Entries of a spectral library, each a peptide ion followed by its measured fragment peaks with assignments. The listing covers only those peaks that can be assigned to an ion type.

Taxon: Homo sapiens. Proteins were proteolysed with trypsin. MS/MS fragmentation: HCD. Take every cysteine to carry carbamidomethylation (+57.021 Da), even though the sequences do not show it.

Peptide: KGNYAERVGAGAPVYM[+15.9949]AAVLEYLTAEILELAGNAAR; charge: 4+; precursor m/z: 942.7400
488.258, 100 (y5) / 559.295, 65 (y6) / 1082.547, 55 (b21²⁺) / 801.422, 52 (y8) / 914.509, 43 (y9) /
961.483, 39 (b19²⁺) / 136.076, 39 (immonium Y) / 1371.687, 38 (b26²⁺+i) / 672.379, 36 (y7) / 911.948, 29 (b18²⁺) /
1221.123, 25 (b23²⁺+i) / 1164.079, 24 (b22²⁺) / 431.236, 23 (y4) / 243.134, 22 (int LE) / 608.302, 21 (b18³⁺) /
1018.526, 21 (b20²⁺+i) / 1027.590, 20 (y10) / 722.033, 20 (b21³⁺) / 1156.633, 19 (y11) / 641.325, 18 (b19³⁺) /
1371.185, 18 (b26²⁺) / 246.156, 16 (y2) / 175.119, 15 (y1) / 847.765, 15 (b24³⁺) / 1220.621, 15 (b23²⁺) /
1328.717, 14 (y13) / 1227.668, 13 (y12) / 1018.027, 12 (b20²⁺) / 302.135, 12 (int TAE) / 679.019, 12 (b20³⁺) /
360.191, 12 (int PVY) / 584.623, 12 (b17³⁺) / 587.802, 11 (b12²⁺) / 685.863, 11 (b14²⁺) / 560.944, 11 (b16³⁺) /
776.388, 11 (b22³⁺) / 317.193, 10 (y3) / 767.395, 10 (b15²⁺) / 840.913, 9 (b16²⁺) / 814.417, 8 (b23³⁺+i) /
201.087, 8 (int AE) / 876.430, 7 (b17²⁺) / 173.092, 7 (int TA) / 1271.143, 7 (b24²⁺) / 1427.726, 6 (b27²⁺) /
197.129, 6 (int PV) / 215.139, 5 (int LT) / 356.218, 5 (int EIL) / 415.219, 5 (int LTAE) / 814.083, 5 (b23³⁺) /
102.055, 5 (immonium E) / 227.175, 5 (int IL) / 1262.637, 5 (b24-NH3²⁺) / 1306.661, 4 (b25²⁺) / 406.197, 4 (int LEY) /
952.486, 4 (b19-H2O²⁺) / 784.390, 4 (y8-NH3) / 471.228, 4 (y5-NH3) / 783.409, 4 (y8-H2O) / 342.202, 4 (int VLE) /
1441.792, 3 (y14) / 1604.855, 3 (y15) / 1548.778, 3 (b29²⁺) / 1174.596, 3 (b12) / 199.181, 3 (int IL-CO) /
542.269, 3 (y6-NH3) / 897.478, 3 (y9-NH3) / 1262.133, 3 (b24-H2O²⁺) / 378.203, 3 (int YLT) / 277.155, 2 (int YL) /
314.171, 2 (int AEI)
Conf.: high, 99%

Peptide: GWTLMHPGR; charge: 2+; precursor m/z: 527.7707
329.196, 100 (y3) / 597.297, 96 (y5) / 811.433, 94 (y7) / 466.256, 85 (y4) / 244.110, 76 (b2) /
710.382, 61 (y6) / 216.115, 60 (a2) / 345.159, 41 (b3) / 406.219, 30 (y7²⁺) / 327.148, 29 (b3-H2O) /
215.141, 26 (int TL) / 110.072, 25 (immonium H) / 187.146, 22 (int TL-CO) / 175.120, 22 (y1) / 197.130, 22 (int TL-H2O) /
397.214, 19 (y7-H2O²⁺) / 299.152, 16 (y5²⁺) / 440.233, 15 (b4-H2O) / 233.631, 13 (y4²⁺) / 312.169, 13 (y3-NH3) /
159.093, 11 (immonium W) / 355.695, 11 (y6²⁺) / 518.764, 9 (precursor-H2O²⁺) / 269.108, 8 (int MH) / 232.142, 8 (y2) /
458.245, 7 (b4) / 726.344, 6 (b6) / 483.243, 6 (int TLMH) / 382.191, 5 (int LMH) / 698.348, 5 (a6) /
693.359, 5 (y6-NH3) / 449.231, 4 (y4-NH3) / 708.337, 4 (b6-H2O) / 235.120, 4 (int HP) / 448.245, 4 (y4-H2O) /
499.258, 4 (y8²⁺) / 571.271, 4 (b5-H2O)
Conf.: high, 99%

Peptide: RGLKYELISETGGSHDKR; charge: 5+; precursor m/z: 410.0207
378.691, 100 (y7²⁺) / 303.214, 98 (y2) / 429.215, 77 (y8²⁺) / 430.753, 70 (b7²⁺) / 136.076, 46 (immonium Y) /
102.055, 37 (immonium E) / 175.119, 34 (y1) / 350.181, 27 (y6²⁺) / 484.731, 26 (y9-H2O²⁺) / 528.247, 20 (y10-H2O²⁺) /
455.309, 19 (b4) / 173.129, 18 (int IS-CO) / 278.154, 18 (y4²⁺) / 110.072, 17 (immonium H) / 327.214, 16 (b3) /
487.296, 15 (b8²⁺) / 418.240, 15 (y3) / 374.211, 15 (b6²⁺) / 293.113, 14 (int YE) / 321.670, 14 (y5²⁺) /
420.209, 12 (y8-H2O²⁺) / 747.417, 11 (b6) / 217.082, 11 (int SE) / 406.418, 11 (precursor-H2O⁵⁺) / 555.299, 11 (y4) /
537.252, 10 (y10²⁺) / 300.684, 10 (b5-H2O²⁺) / 369.686, 9 (y7-H2O²⁺) / 530.813, 9 (b9²⁺) / 189.087, 9 (int SE-CO) /
309.689, 9 (b5²⁺) / 699.352, 8 (y6) / 493.736, 8 (y9²⁺) / 756.377, 8 (y7) / 286.479, 7 (y8³⁺) /
265.118, 7 (int YE-CO) / 406.619, 7 (precursor-NH3⁵⁺) / 642.330, 7 (y5) / 253.093, 7 (int HD) / 299.219, 7 (a3) /
857.423, 6 (y8) / 201.123, 6 (int IS) / 595.332, 6 (b10²⁺) / 521.806, 6 (b9-H2O²⁺) / 199.071, 6 (int SE-H2O) /
860.498, 5 (b7) / 586.326, 5 (b10-H2O²⁺) / 112.087, 5 (immonium R-NH3) / 406.199, 5 (int YEL) / 159.076, 5 (int TG) /
584.788, 5 (y11-H2O²⁺) / 214.130, 4 (b2) / 252.797, 4 (y7³⁺) / 618.371, 4 (b5)
Conf.: high, 99%